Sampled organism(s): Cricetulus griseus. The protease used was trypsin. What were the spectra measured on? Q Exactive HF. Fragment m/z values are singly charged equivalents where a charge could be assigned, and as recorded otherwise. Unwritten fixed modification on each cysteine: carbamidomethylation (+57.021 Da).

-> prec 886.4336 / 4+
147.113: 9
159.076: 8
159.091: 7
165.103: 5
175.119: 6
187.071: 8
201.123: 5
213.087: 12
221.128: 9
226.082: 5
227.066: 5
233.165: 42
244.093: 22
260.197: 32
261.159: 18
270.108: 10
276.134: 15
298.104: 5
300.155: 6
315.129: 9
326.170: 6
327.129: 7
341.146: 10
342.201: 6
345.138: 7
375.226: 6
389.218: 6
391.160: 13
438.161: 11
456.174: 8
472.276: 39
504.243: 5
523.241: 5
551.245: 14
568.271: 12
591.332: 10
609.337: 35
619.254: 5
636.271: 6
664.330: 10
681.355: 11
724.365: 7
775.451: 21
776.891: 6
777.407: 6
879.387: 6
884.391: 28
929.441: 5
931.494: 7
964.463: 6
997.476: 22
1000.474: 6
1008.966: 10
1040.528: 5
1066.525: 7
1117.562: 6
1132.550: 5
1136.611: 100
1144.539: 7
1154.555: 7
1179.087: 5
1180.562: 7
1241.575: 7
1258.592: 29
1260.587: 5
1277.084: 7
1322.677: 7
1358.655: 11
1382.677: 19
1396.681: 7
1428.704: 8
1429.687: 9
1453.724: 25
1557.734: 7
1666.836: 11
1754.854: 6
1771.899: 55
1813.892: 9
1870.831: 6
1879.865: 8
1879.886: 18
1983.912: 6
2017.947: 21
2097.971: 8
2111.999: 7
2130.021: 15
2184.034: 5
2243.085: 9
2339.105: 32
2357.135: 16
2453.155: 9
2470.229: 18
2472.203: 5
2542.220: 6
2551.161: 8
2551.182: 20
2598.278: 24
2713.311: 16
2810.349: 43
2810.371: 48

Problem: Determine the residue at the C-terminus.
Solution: Lysine, written K.

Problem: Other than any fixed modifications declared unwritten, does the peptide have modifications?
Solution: The answer is no.

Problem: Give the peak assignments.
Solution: 147.113 y1; 159.076 int. GT; 187.071 int. DA; 213.087 int. PD; 233.165 a2; 244.093 int. QD; 260.197 y2; 261.159 b2; 270.108 int. PDG; 276.134 int. FQ; 300.155 int. EAV; 315.129 int. QDA; 326.170 int. PDI; 341.146 int. PDGA; 345.138 int. DAGT; 375.226 y3; 389.218 b3; 391.160 int. FQD; 472.276 y4; 504.243 b4; 568.271 int. PDGALN; 591.332 y5-18; 609.337 y5; 724.365 y6; 884.391 y7; 997.476 y8; 1000.474 y17-17^2; 1008.966 y17^2; 1144.539 y9; 1179.087 y20^2; 1241.575 y10-17; 1258.592 y10; 1396.681 b14-17; 1428.704 y12; 1557.734 y13; 1879.865 y16; 2097.971 b20-17; 2111.999 y18-18; 2130.021 y18; 2243.085 y19; 2339.105 y20-18; 2357.135 y20; 2470.229 y21; 2598.278 y23; 2713.311 y24; 2810.371 y25

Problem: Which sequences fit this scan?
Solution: LFQDAGTPDGALNIIHGQHEAVNFICDHPDIK
P(correct): 99%
Could also be: -

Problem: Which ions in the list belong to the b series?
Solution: b2, b3 and b4.

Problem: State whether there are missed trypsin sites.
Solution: None.

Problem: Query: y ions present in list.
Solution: y1, y2, y3, y4, y5, y6, y7, y8, y9, y10, y12, y13, y16, y17, y18, y19, y20, y21, y23, y24 and y25.

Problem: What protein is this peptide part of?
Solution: Methylmalonate-semialdehyde/malonate-semialdehyde dehydrogenase [acylating], mitochondrial (Aldh6a1, A0A8C2N1P2), residues 225 to 256.